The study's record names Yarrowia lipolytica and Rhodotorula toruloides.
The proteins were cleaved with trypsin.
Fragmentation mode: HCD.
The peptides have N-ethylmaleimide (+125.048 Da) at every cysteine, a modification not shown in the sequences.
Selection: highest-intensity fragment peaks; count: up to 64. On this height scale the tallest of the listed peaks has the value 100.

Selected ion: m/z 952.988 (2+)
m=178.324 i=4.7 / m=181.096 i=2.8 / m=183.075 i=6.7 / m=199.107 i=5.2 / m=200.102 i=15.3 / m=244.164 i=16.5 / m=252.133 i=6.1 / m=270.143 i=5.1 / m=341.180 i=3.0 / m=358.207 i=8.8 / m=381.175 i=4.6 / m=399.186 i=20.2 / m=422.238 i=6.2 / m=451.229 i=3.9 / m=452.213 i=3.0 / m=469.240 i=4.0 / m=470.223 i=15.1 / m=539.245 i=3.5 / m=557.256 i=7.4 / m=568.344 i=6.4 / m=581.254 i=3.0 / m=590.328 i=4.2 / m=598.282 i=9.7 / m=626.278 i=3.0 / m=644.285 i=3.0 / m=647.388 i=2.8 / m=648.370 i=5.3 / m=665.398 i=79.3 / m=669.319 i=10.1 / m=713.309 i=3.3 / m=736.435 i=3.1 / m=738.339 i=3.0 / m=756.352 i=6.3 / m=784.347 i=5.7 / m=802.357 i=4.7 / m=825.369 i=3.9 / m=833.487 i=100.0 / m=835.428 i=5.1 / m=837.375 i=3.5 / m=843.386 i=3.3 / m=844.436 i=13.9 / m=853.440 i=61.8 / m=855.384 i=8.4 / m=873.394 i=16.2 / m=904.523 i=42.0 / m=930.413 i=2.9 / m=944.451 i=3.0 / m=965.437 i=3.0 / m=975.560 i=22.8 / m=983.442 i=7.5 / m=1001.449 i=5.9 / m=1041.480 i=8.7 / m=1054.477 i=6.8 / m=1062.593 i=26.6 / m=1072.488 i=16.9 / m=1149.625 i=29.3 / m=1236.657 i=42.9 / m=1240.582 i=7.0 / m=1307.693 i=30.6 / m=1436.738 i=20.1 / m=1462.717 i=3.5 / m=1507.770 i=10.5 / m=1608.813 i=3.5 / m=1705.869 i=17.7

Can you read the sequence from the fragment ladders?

Neutral mass 1903.961 Da (precursor m/z 952.988, 2+).

Here is the y series, read from the C-terminus and starting from water plus a proton (19.018):
y2 244.164: +225.146 = tentatively K + P, order unknown
y3 358.207: +114.043 = N
y5 568.344: +210.137 = tentatively L/I + P, order unknown
y6 665.398: +97.054 = P
y7 736.435: +71.037 = A
y8 833.487: +97.052 = P
y9 904.523: +71.036 = A
y10 975.560: +71.037 = A
y11 1062.593: +87.033 = S
y12 1149.625: +87.032 = S
y13 1236.657: +87.032 = S
y14 1307.693: +71.036 = A
y15 1436.738: +129.045 = E
y16 1507.770: +71.032 = A
y17 1608.813: +101.043 = T
y18 1705.869: +97.056 = P
Last y ion to MH+: 199.10 = tentatively A + Q, order unknown

Reading the b ions from the N-terminus, with a proton (1.007) as the start:
b2 200.102: +199.095 = tentatively A + Q, order unknown
b 469.240: +269.138 = an unread stretch
b 598.282: +129.042 = E
b 669.319: +71.037 = A
b 756.352: +87.033 = S
b 843.386: +87.034 = S
b 930.413: +87.027 = S
b 1001.449: +71.036 = A
b 1072.488: +71.039 = A
b 1240.582: +168.094 = tentatively A + P, order unknown

The steps fix [199.095 Da]PTAEASSSAAPAP[210.137 Da]N[225.146 Da], where a mass stands for residues that they leave open.

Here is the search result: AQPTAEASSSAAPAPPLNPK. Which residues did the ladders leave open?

AQ accounts for the 199.095 gap (calc. 199.096).
PL accounts for the 210.137 gap (calc. 210.137).
PK accounts for the 225.146 gap (calc. 225.148).
The whole peptide comes to 1903.964 Da, against 1903.961 measured.

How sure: very strong, 99%
Annotation: 244.16 (y2), 358.21 (y3), 568.34 (y5), 665.40 (y6), 736.44 (y7), 833.49 (y8), 904.52 (y9), 975.56 (y10), 1062.59 (y11), 1149.63 (y12), 1236.66 (y13), 1307.69 (y14), 1436.74 (y15), 1507.77 (y16), 1608.81 (y17), 1705.87 (y18), 853.44 (y18^2+), 200.10 (b2), 469.24 (b5), 598.28 (b6), 669.32 (b7), 756.35 (b8), 843.39 (b9), 930.41 (b10), 1001.45 (b11), 1072.49 (b12), 1240.58 (b14), 341.18 (y3-NH3), 648.37 (y6-NH3), 844.44 (y18-H2O^2+), 183.08 (b2-NH3), 381.18 (b4-NH3), 451.23 (b5-H2O), 452.21 (b5-NH3), 581.25 (b6-NH3), 738.34 (b8-H2O), 825.37 (b9-H2O), 983.44 (b11-H2O), 1054.48 (b12-H2O), 181.10 (int PT-H2O), 199.11 (int PT), 252.13 (int PTA-H2O), 270.14 (int PTA), 399.19 (int PTAE), 422.24 (int PPLN), 470.22 (int PTAEA), 557.26 (int PTAEAS), 590.33 (int PAPPLN)